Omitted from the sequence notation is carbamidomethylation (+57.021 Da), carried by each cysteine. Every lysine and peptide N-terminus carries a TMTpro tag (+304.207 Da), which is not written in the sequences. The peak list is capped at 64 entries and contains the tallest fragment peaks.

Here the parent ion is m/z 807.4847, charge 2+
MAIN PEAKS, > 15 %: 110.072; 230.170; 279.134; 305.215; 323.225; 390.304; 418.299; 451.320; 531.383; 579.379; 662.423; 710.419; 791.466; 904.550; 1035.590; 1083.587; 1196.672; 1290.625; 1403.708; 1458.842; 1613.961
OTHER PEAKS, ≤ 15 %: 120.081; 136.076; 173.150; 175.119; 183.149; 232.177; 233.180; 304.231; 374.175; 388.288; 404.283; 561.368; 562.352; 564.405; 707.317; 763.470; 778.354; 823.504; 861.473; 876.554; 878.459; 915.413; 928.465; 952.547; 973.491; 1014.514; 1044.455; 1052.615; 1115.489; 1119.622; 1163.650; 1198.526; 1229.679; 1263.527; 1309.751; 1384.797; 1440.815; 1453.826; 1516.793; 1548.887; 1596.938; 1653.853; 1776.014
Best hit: IIMEIMQK
Estimated probability: 99%
Molecular formula: C60[13C]14H130N12[15N]4O18S2
Calculated mass: 1612.9542 Da
Precursor mass error: +0.4 ppm
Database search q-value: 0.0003
Source protein: Insulin-like growth factor 2 mRNA-binding protein 3 (IGF2BP3, A0A9F2KWG3)
Protein positions: 260-267
Taxon: Python bivittatus
Observed mass: 1612.955 Da
Residues the ladder does not order: none
Ion assignments: 1613.961 -> parent, 418.299 -> b1, 791.466 -> b4, 451.320 -> y1, 305.215 -> whole tag, 904.550 -> b5, 710.419 -> y3, 531.383 -> b2, 390.304 -> a1, 1196.672 -> y7, 1083.587 -> y6, 579.379 -> y2, 662.423 -> b3, 1035.590 -> b6, 823.504 -> y4, 1163.650 -> b7, 952.547 -> y5, 562.352 -> y2-NH3, 763.470 -> a4, 374.175 -> internal IME, 876.554 -> a5, 561.368 -> y2-H2O

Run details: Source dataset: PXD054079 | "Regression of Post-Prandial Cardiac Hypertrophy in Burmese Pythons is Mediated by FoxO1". Sample origin: Python bivittatus. Experimental condition: material: heart ventricle tissue; mixed: pooled feeding timepoints (TMT multiplex). The proteins were cleaved with trypsin. MS instrument: Q Exactive HF-X. These are deconvoluted peaks, so an ion of higher charge, the precursor included, can appear at its 1+ m/z.